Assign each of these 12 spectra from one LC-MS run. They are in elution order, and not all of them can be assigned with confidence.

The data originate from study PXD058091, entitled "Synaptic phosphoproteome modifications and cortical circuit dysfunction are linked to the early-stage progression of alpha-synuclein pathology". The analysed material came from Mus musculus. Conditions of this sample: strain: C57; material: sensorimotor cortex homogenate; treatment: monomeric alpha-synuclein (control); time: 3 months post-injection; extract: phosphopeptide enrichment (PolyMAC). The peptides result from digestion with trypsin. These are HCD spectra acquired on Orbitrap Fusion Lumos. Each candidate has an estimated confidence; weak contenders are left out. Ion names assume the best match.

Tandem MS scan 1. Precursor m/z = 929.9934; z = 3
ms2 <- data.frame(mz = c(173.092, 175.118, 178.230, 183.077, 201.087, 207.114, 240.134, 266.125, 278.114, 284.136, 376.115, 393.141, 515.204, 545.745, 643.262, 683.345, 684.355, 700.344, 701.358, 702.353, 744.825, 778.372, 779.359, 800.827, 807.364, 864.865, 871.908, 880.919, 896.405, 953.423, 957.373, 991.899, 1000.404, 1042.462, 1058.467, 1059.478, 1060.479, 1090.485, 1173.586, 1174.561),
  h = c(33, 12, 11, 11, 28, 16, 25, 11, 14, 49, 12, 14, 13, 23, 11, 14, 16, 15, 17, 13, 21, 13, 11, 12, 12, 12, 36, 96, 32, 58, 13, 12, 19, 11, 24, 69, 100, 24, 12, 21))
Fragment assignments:
- 284.14: y2 +HQ
- 515.20: y4 +C(cam)A
- 643.26: y5 +Q
- 896.41: y8 +PGV
- 953.42: y9 +G
- 1090.49: y10 +H
- 545.75: y10^2
- 744.83: y14^2
- 201.09: b2 +EA
- 266.13: y2-18
- 800.83: y15-17^2
- 864.87: y16-18^2
- 183.08: b2-18
- 173.09: a2
- 393.14: internal YND
Sequence: EAYNDS(ph)S(ph)DEESSSHHGPGVQC(cam)AHQ
Reliability: 0.25
Next best: EAYNDS(ph)SDEES(ph)SSHHGPGVQC(cam)AHQ, 0.10; EAYNDS(ph)SDEESS(ph)SHHGPGVQC(cam)AHQ, 0.10; EAYNDSS(ph)DEES(ph)SSHHGPGVQC(cam)AHQ, 0.05
Too few site-determining ions to place the modification firmly.

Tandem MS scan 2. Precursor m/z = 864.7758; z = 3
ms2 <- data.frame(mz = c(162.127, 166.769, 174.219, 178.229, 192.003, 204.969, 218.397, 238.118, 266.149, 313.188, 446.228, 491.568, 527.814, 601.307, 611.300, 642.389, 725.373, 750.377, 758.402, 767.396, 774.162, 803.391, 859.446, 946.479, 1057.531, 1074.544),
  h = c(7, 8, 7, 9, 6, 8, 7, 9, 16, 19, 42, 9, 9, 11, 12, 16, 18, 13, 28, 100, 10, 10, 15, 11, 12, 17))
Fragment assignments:
- 446.23: y4
- 758.40: y7 +PSK
- 859.45: y8 +T
- 946.48: y9 +S
- 1074.54: y10 +Q
- 803.39: y15^2
- 642.39: b5
- 1057.53: y10-17
- 313.19: b5-17^2
Sequence: KKEQKPFTPAS(ph)PVQSTPSKPSDK
Reliability: 0.70
Next best: KKEQKPFT(ph)PASPVQSTPSKPSDK, 0.20
Too few site-determining ions to place the modification firmly.
Protein match: Calpastatin (Cast, P51125) | Protein positions: 209-231 | Protein's organism: Mus musculus

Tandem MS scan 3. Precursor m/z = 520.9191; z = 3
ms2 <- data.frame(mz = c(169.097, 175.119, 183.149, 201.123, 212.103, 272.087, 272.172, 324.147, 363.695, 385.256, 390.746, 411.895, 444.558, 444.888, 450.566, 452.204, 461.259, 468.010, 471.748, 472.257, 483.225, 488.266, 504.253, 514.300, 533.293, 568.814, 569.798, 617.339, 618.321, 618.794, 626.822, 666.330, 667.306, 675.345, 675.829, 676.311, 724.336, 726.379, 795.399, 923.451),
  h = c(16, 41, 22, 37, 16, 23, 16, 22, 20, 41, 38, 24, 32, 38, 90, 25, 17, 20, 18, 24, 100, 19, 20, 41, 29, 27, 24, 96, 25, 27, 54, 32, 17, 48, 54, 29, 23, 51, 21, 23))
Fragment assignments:
- 175.12: y1 +R
- 385.26: y3 +PL
- 514.30: y4 +E
- 726.38: y6 +PD
- 363.70: y6^2
- 618.79: y10^2
- 724.34: y12^2 +PN
- 483.23: y12^3
- 795.40: y7-98
- 923.45: y8-98
- 569.80: y10-98^2
- 626.82: y11-98^2
- 667.31: y11-17^2
- 675.35: y12-98^2
- 183.15: a2
- 488.27: p-98^3
Sequence: LPNSKQS(ph)PDEPLR
Reliability: 0.95
Elemental formula: C63H106N19O25P | Theoretical neutral mass: 1559.7345 Da | Bond coverage: 6 of 12 | Protein match: TAR DNA-binding protein 43 (Tardbp, Q921F2) | Protein positions: 177-189 | Protein's organism: Mus musculus

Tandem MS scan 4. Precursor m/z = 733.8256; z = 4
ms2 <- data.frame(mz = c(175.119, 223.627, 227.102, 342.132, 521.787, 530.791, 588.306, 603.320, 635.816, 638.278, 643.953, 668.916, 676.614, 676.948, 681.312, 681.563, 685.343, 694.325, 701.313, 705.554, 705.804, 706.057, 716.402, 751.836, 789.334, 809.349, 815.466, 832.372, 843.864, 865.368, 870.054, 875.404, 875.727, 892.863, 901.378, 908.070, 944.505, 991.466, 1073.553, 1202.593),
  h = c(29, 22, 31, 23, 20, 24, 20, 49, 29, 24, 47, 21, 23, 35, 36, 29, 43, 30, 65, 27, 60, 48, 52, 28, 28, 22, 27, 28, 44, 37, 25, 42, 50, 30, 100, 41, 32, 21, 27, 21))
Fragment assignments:
- 603.32: y6
- 716.40: y7 +L
- 815.47: y8 +V
- 944.51: y9 +E
- 1073.55: y10 +E
- 1202.59: y11 +E
Sequence: LPENGGNRAEDS(ph)SEGHEEEVLGGRGEK
Reliability: 0.30
Next best: LPENGGNRAEDSS(ph)EGHEEEVLGGRGEK, 0.25
Too few site-determining ions to place the modification firmly.

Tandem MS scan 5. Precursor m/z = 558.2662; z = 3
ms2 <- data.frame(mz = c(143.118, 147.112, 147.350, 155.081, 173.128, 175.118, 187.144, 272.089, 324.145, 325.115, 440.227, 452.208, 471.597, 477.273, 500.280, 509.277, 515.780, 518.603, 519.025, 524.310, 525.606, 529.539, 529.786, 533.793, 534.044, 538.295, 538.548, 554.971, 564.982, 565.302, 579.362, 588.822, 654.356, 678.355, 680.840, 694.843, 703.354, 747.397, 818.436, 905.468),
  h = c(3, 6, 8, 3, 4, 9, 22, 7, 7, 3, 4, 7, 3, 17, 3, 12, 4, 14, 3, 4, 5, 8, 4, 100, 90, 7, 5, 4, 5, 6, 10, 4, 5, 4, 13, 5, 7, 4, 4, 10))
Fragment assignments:
- 147.11: y1 +K
- 747.40: y7
- 818.44: y8 +A
- 905.47: y9 +S
- 680.84: y14-98^2
- 187.14: a2
- 525.61: p-98^3
Sequence: TIS(ph)DGTISAAKQESGK
Reliability: 0.75
Next best: TISDGT(ph)ISAAKQESGK, 0.10
Too few site-determining ions to place the modification firmly.
Protein match: Formin-binding protein 1-like (Fnbp1l, Q8K012) | Protein positions: 293-308 | Protein's organism: Mus musculus

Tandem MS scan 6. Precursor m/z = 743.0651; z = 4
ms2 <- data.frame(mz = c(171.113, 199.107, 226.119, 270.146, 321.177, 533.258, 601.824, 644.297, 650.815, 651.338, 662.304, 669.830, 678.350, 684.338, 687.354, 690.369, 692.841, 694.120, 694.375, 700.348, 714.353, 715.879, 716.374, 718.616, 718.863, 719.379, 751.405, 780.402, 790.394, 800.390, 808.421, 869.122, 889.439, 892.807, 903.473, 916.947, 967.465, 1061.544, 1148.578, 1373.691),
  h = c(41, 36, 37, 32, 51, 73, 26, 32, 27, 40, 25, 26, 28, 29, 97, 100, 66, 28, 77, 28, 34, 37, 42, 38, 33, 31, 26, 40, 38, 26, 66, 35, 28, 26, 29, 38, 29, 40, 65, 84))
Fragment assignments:
- 690.37: y6
- 650.82: y11^2
- 700.35: y12^2 +V
- 644.30: y17^3
- 601.82: y11-98^2
- 715.88: y13-98^2
- 780.40: y14-98^2
- 916.95: y17-98^2
- 967.47: y18-98^2
- 716.37: y13-98^2 iso1
Sequence: LQDS(ph)SDPDTGSEEEVSSRLS(ph)PPHSPR
Reliability: 0.30
Next best: LQDSS(ph)DPDTGSEEEVSSRLS(ph)PPHSPR, 0.25; LQDS(ph)SDPDTGSEEEVS(ph)SRLSPPHSPR, 0.05; LQDS(ph)SDPDTGSEEEVSS(ph)RLSPPHSPR, 0.05
Too few site-determining ions to place the modification firmly.

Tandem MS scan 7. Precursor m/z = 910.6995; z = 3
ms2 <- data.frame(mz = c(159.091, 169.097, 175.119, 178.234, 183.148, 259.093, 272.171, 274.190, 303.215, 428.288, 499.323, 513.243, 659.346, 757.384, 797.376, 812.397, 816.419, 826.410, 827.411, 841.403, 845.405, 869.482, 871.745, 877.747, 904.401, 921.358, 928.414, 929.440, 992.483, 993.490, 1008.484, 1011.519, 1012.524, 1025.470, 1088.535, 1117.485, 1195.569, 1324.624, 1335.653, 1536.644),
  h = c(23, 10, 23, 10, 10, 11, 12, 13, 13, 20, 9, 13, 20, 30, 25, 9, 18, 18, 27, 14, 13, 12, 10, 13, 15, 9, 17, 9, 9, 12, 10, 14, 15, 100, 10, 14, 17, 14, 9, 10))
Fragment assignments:
- 175.12: y1 +R
- 303.22: y2 +K
- 797.38: y6
- 928.41: y7 +M
- 1025.47: y8 +P
- 513.24: y8^2
- 1195.57: y10 +GL
- 1324.62: y11 +E
- 921.36: b9-98
Sequence: QASAS(ph)YDSEEEEEGLPMSYDEKR
Reliability: 0.35
Next best: QAS(ph)ASYDSEEEEEGLPMSYDEKR, 0.30; QASASYDS(ph)EEEEEGLPMSYDEKR, 0.20
Too few site-determining ions to place the modification firmly.
Protein match: Bromodomain-containing protein 3 (Brd3, Q8K2F0) | Protein positions: 557-579 | Protein's organism: Mus musculus

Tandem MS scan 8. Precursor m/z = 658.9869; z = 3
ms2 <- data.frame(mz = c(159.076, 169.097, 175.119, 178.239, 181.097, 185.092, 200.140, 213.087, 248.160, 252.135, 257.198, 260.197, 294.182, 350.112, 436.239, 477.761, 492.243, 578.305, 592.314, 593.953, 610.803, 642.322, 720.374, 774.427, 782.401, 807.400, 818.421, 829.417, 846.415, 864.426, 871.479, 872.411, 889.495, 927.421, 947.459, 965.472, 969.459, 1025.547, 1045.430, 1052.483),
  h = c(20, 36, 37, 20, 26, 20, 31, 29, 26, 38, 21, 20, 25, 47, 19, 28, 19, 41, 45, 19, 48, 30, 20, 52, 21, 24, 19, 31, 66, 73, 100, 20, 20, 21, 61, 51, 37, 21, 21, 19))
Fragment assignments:
- 260.20: y2 +LK
- 592.31: y5 +SNM
- 720.37: y6 +Q
- 807.40: y7 +S
- 864.43: y8 +G
- 965.47: y9 +T
- 257.20: b2 +KK
- 846.42: y8-18
- 947.46: y9-18
Sequence: KKS(ph)PDFNLTGSQSNMLK
Reliability: 0.90
Elemental formula: C81H136N23O30PS | Theoretical neutral mass: 1973.9282 Da | Bond coverage: 7 of 16 | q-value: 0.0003 | Protein match: Glutamate receptor ionotropic, NMDA 2A (Grin2a, P35436) | Protein positions: 880-896 | Protein's organism: Mus musculus

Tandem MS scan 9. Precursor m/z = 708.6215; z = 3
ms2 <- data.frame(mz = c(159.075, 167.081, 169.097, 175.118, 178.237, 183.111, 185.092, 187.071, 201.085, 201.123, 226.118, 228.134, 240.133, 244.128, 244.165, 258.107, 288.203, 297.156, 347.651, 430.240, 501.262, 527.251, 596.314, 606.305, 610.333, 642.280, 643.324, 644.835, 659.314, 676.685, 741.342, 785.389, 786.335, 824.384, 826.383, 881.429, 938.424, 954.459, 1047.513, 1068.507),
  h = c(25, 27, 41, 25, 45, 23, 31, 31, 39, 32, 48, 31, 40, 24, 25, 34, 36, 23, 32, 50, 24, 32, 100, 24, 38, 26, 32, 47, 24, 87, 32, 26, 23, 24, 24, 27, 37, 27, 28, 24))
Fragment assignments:
- 175.12: y1 +R
- 430.24: y4 +PSA
- 347.65: y6^2 +PS(ph)
- 228.13: b2 +IN
- 501.26: b5 +SVS
- 596.31: y6-98
- 881.43: y9-98
- 297.16: b3-18
Sequence: INSVSSQFS(ph)DGPMPS(ph)PSAR
Reliability: 0.60
Next best: INSVSS(ph)QFSDGPMPS(ph)PSAR, 0.15; INS(ph)VSSQFSDGPMPS(ph)PSAR, 0.10; INSVS(ph)SQFSDGPMPS(ph)PSAR, 0.05
Too few site-determining ions to place the modification firmly.
Protein match: Receptor-type tyrosine-protein phosphatase N2 (Ptprn2, P80560) | Protein positions: 676-694 | Protein's organism: Mus musculus

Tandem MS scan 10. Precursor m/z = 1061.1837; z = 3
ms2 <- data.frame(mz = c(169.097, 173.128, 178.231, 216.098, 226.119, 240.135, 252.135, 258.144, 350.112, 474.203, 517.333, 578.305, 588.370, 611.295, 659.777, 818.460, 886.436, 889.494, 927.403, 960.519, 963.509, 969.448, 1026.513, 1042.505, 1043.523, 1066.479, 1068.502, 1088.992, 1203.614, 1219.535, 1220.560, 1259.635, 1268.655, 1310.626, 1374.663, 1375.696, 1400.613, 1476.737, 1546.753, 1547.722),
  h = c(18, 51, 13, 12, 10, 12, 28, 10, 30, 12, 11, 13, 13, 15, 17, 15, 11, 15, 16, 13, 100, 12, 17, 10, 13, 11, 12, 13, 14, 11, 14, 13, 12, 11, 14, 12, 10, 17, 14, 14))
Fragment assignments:
- 517.33: y4
- 588.37: y5 +A
- 818.46: y7 +TE
- 889.49: y8 +A
- 960.52: y9 +A
- 1203.61: y11 +DQ
- 1374.66: y13 +GN
- 1546.75: y15 +AT
- 258.14: y2-18
- 1259.64: y24-17^2
- 173.13: a2
- 350.11: internal PAT(ph)
Sequence: TVPAT(ph)PPRTGS(ph)PLTVATGNDQAATEAKIEK
Reliability: 0.45
Next best: T(ph)VPATPPRTGS(ph)PLTVATGNDQAATEAKIEK, 0.10; TVPATPPRT(ph)GS(ph)PLTVATGNDQAATEAKIEK, 0.05; T(ph)VPAT(ph)PPRTGSPLTVATGNDQAATEAKIEK, 0.05
Too few site-determining ions to place the modification firmly.

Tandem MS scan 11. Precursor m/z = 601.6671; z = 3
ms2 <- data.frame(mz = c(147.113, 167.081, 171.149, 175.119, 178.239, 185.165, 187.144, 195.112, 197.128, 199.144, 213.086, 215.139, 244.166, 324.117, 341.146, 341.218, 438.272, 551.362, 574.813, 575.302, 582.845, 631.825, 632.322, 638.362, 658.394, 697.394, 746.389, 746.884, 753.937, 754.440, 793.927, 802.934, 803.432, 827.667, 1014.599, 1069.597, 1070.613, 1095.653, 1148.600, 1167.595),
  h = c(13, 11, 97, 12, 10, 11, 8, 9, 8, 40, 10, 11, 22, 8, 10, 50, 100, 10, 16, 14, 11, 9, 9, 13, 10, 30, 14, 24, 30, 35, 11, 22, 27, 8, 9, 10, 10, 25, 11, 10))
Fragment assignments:
- 147.11: y1 +K
- 244.17: y2 +P
- 341.22: y3 +P
- 438.27: y4 +P
- 551.36: y5 +L
- 1095.65: y10
- 631.83: y11^2 +S(ph)
- 746.39: y13^2 +TQ
- 802.93: y14^2 +I
- 199.14: b2 +VV
- 582.85: y11-98^2
- 697.39: y13-98^2
- 753.94: y14-98^2
- 793.93: y14-18^2
- 171.15: a2
- 187.14: internal IT-28
- 195.11: internal PP
- 197.13: internal IT-18
- 215.14: internal IT
- 658.39: internal PGKYVL
- 632.32: y11^2 iso1
- 746.88: y13^2 iso1
- 754.44: y14-98^2 iso1
- 803.43: y14^2 iso1
Sequence: VVITQS(ph)PGKYVLPPPK
Reliability: 0.99
Elemental formula: C82H136N19O24P | Theoretical neutral mass: 1801.9743 Da | Bond coverage: 9 of 15 | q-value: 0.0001 | Protein match: Transmembrane protein 185A (Tmem185a, A2AF53) | Protein positions: 328-343 | Protein's organism: Mus musculus

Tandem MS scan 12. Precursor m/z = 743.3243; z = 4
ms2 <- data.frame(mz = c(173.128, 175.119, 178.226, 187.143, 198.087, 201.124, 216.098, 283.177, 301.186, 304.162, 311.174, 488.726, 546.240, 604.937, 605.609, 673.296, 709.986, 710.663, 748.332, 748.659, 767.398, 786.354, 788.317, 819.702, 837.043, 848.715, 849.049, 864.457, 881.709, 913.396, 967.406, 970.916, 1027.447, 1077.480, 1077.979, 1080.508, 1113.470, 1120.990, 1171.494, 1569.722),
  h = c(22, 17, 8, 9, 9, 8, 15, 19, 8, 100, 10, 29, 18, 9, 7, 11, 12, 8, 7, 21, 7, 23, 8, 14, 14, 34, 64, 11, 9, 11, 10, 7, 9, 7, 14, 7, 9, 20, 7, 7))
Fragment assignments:
- 175.12: y1 +R
- 304.16: y2 +E
- 488.73: y8^2
- 546.24: y9^2 +D
- 1113.47: y18^2
- 216.10: b3 +AGS
- 198.09: b3-18
- 311.17: b4-18
Sequence: AGSISTLDS(ph)LDFARYSDDGNRETDER
Reliability: 0.20
Next best: AGSISTLDSLDFARYS(ph)DDGNRETDER, 0.15; AGSISTLDSLDFARY(ph)SDDGNRETDER, 0.10; AGSIS(ph)TLDSLDFARYSDDGNRETDER, 0.05
Too few site-determining ions to place the modification firmly.